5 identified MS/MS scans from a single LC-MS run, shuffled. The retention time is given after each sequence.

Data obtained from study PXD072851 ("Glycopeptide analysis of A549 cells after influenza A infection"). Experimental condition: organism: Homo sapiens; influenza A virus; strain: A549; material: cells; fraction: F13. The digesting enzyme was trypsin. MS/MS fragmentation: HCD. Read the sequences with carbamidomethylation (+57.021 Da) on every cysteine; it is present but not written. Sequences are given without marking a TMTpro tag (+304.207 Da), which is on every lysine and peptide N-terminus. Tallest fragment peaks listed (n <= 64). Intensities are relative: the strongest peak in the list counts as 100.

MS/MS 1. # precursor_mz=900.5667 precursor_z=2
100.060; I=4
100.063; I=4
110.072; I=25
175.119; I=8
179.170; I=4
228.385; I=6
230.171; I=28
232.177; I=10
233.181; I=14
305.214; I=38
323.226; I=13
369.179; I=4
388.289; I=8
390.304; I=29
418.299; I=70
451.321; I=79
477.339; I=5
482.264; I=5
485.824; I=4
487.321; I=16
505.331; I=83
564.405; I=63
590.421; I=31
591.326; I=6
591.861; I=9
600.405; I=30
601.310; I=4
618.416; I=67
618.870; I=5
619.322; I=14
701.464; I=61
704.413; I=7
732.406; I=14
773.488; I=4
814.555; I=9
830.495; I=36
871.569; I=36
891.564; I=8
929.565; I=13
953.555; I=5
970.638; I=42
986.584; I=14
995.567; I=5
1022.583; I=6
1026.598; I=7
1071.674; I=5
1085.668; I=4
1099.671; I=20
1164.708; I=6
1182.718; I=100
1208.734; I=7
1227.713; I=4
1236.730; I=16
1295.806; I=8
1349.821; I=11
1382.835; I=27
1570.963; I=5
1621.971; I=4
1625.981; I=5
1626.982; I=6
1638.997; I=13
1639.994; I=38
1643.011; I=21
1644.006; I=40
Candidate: ISIPDVGLHLK (0.99)
Marked peaks: 110.07 (imm(H)), 305.21 (whole tag), 369.18 (internal PDVG), 390.30 (a1+), 418.30 (b1+), 451.32 (y1+), 477.34 (a2+), 482.26 (internal PDVGL), 485.82 (y6++), 487.32 (b2-H2O+), 505.33 (b2+), 564.41 (y2+), 590.42 (a3+), 591.86 (y8++), 600.41 (b3-H2O+), 618.42 (b3+), 618.87 (b9++), 619.32 (internal PDVGLH), 701.46 (y3+), 814.56 (y4+), 830.50 (b5+), 871.57 (y5+), 891.56 (precursor-H2O++), 929.57 (b6+), 970.64 (y6+), 986.58 (b7+), 1071.67 (a8+), 1085.67 (y7+), 1099.67 (b8+), 1164.71 (y8-H2O+), 1182.72 (y8+), 1208.73 (a9+), 1236.73 (b9+), 1295.81 (y9+), 1349.82 (b10+), 1382.84 (y10+)
Retention time: 100.4 min

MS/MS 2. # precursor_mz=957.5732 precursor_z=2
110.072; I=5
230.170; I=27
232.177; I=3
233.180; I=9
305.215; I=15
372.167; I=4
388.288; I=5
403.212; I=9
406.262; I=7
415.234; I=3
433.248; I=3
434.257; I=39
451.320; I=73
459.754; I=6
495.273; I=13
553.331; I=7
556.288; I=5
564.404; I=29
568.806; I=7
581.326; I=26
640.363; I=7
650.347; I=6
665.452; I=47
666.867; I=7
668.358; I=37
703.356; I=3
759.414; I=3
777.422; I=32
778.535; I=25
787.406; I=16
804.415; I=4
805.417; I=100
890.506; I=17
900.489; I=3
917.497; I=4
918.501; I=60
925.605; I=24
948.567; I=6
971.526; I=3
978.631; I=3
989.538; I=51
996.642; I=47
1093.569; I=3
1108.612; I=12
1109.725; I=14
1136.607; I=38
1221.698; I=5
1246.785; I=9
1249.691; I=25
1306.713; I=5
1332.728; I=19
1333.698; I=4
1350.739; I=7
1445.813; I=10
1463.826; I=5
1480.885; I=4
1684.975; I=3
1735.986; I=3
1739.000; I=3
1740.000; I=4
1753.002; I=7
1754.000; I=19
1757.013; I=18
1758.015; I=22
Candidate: EFSHIAFLTIK (0.99)
Marked peaks: 110.07 (imm(H)), 305.22 (whole tag), 372.17 (internal FSH), 406.26 (a1+), 433.25 (internal AFLT), 434.26 (b1+), 451.32 (y1+), 459.75 (b5++), 495.27 (b6++), 553.33 (a2+), 564.40 (y2+), 568.81 (b7++), 581.33 (b2+), 640.36 (a3+), 650.35 (b3-H2O+), 665.45 (y3+), 666.87 (b9-H2O++), 668.36 (b3+), 777.42 (a4+), 778.54 (y4+), 787.41 (b4-H2O+), 805.42 (b4+), 890.51 (a5+), 900.49 (b5-H2O+), 918.50 (b5+), 925.61 (y5+), 948.57 (precursor-H2O++), 971.53 (b6-H2O+), 978.63 (y6-H2O+), 989.54 (b6+), 996.64 (y6+), 1108.61 (a7+), 1109.73 (y7+), 1136.61 (b7+), 1221.70 (a8+), 1246.79 (y8+), 1249.69 (b8+), 1332.73 (b9-H2O+), 1350.74 (b9+), 1445.81 (b10-H2O+), 1463.83 (b10+), 1480.89 (y10+)
Retention time: 104.2 min

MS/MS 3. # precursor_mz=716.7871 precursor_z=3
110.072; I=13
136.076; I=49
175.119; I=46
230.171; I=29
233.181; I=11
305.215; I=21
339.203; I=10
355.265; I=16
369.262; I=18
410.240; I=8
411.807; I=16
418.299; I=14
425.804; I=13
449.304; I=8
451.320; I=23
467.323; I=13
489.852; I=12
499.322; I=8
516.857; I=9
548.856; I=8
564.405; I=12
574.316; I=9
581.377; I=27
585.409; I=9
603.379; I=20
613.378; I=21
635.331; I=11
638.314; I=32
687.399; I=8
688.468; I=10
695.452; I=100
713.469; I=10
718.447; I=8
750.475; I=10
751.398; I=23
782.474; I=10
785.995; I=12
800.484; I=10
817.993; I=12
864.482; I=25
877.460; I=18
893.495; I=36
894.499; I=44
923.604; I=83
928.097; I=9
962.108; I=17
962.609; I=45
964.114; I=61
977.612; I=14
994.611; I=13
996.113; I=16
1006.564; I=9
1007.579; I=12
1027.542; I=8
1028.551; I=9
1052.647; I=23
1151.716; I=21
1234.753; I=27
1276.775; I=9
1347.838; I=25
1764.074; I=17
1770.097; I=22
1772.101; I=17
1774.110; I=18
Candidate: KLM(ox)VEPLQAILIR (0.99)
Marked peaks: 175.12 (y1+), 305.22 (whole tag), 339.20 (internal PLQ), 369.26 (b1++), 410.24 (internal PLQA), 425.80 (b2++), 499.32 (b3++), 548.86 (b4++), 585.41 (y5+), 613.38 (b5++), 695.45 (precursor-CH4SO+++), 713.47 (y6+), 718.45 (b7++), 782.47 (b8++), 817.99 (b9++), 923.60 (y8+), 1052.65 (y9+), 1151.72 (y10+), 1234.75 (y11-CH4SO+), 1347.84 (y12-CH4SO+)
Retention time: 106.0 min

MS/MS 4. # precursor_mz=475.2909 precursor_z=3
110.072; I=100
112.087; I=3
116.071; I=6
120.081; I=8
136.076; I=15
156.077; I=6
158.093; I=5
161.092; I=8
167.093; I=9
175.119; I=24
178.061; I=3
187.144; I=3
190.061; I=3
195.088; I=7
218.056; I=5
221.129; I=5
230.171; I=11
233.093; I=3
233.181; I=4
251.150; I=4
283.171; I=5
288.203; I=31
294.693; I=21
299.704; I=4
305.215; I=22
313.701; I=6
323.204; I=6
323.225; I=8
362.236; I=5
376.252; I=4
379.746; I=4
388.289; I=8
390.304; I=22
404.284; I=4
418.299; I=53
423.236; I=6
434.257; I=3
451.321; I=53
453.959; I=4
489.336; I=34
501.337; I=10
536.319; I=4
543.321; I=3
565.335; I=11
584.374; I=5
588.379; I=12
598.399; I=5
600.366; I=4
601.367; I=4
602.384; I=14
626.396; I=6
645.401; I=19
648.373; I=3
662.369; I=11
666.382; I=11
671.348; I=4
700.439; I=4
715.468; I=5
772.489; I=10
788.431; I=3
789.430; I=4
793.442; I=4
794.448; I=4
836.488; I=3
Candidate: IM(ox)TLGHK (0.99)
Marked peaks: 110.07 (imm(H)), 167.09 (internal GH-CO), 195.09 (internal GH), 294.69 (y2++), 305.22 (whole tag), 323.20 (y3++), 379.75 (y4++), 390.30 (a1+), 418.30 (b1+), 451.32 (y1+), 453.96 (precursor-CH4SO+++), 501.34 (b2-CH4SO+), 565.34 (b2+), 588.38 (y2+), 602.38 (b3-CH4SO+), 645.40 (y3+), 648.37 (b3-H2O+), 666.38 (b3+), 715.47 (b4-CH4SO+), 772.49 (b5-CH4SO+), 836.49 (b5+)
Retention time: 38.6 min

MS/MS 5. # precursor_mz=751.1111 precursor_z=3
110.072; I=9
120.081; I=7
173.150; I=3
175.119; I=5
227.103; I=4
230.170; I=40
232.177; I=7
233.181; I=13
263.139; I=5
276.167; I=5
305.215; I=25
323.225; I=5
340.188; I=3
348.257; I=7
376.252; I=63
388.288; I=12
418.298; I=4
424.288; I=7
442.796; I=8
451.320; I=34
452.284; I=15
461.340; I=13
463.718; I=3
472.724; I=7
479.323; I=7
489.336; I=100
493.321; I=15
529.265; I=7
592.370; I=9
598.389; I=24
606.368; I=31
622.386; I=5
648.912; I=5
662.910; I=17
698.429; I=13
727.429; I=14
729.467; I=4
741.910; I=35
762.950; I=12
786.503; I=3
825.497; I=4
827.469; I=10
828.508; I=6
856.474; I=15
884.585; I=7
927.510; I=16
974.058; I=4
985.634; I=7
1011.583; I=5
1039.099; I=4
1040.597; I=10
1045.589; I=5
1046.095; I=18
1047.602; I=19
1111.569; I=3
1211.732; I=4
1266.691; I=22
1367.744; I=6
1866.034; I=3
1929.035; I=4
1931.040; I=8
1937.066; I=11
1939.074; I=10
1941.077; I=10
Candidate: FKTPELAEEFK (0.99)
Marked peaks: 120.08 (imm(F)), 305.22 (whole tag), 340.19 (internal PEL), 424.29 (a1+), 442.80 (b2++), 451.32 (y1+), 452.28 (b1+), 493.32 (b3++), 598.39 (y2+), 606.37 (b5++), 662.91 (b6++), 698.43 (b7++), 727.43 (y3+), 762.95 (b8++), 827.47 (b9++), 856.47 (y4+), 884.59 (b2+), 927.51 (y5+), 985.63 (b3+), 1040.60 (y6+), 1211.73 (b5+), 1266.69 (y8+), 1367.74 (y9+)
Retention time: 86.9 min